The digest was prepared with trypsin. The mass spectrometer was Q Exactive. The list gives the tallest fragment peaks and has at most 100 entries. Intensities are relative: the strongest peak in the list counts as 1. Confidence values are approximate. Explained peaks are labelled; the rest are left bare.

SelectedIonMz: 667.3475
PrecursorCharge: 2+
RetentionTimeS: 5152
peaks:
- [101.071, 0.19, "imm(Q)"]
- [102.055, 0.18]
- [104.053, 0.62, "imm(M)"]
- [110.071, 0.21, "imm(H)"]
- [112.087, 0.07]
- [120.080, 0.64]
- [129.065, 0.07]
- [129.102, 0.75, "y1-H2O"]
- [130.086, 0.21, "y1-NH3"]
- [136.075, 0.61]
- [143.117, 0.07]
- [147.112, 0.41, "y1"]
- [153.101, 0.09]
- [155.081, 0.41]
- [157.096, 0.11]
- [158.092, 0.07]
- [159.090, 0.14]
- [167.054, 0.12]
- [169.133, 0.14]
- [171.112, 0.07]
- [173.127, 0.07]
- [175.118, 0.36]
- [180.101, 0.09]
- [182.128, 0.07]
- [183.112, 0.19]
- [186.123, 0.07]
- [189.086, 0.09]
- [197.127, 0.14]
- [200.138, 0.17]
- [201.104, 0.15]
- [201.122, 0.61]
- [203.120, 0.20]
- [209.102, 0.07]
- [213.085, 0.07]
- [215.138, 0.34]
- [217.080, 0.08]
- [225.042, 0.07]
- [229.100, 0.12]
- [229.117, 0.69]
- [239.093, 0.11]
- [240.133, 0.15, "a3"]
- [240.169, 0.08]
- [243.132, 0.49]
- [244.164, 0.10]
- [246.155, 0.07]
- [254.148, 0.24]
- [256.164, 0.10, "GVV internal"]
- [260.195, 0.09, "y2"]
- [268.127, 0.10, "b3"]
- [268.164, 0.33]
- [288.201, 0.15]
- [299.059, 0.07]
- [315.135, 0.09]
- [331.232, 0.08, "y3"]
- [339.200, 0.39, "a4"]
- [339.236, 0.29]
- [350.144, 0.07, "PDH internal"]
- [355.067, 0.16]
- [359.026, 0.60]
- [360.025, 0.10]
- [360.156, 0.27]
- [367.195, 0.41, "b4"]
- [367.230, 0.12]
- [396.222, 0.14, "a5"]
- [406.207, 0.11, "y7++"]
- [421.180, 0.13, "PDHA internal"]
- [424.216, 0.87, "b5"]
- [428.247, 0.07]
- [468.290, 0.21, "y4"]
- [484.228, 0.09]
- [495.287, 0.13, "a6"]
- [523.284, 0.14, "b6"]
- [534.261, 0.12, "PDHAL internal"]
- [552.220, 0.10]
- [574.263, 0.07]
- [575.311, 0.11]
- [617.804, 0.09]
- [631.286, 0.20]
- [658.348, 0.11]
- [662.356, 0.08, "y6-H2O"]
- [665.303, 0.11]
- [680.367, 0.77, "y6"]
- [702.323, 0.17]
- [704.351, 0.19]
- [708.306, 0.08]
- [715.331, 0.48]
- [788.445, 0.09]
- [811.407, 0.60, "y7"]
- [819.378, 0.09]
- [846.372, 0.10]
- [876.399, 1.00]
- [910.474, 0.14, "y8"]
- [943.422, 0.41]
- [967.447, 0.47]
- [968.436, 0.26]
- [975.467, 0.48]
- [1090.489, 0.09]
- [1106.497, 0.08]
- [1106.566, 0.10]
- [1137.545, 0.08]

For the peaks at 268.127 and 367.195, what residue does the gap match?
Observed 99.068, residue mass 99.068, matched to valine (V).

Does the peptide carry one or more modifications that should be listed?
Yes: cyclisation to pyroglutamate on the N-terminus.

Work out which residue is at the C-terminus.
Lysine, symbol K.

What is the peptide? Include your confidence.
[Gln->pyro-Glu]-QGVVGVMPDHALK
ID confidence: firm

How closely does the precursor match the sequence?
Compared with the calculated m/z (667.3503), the error amounts to -4.2 ppm.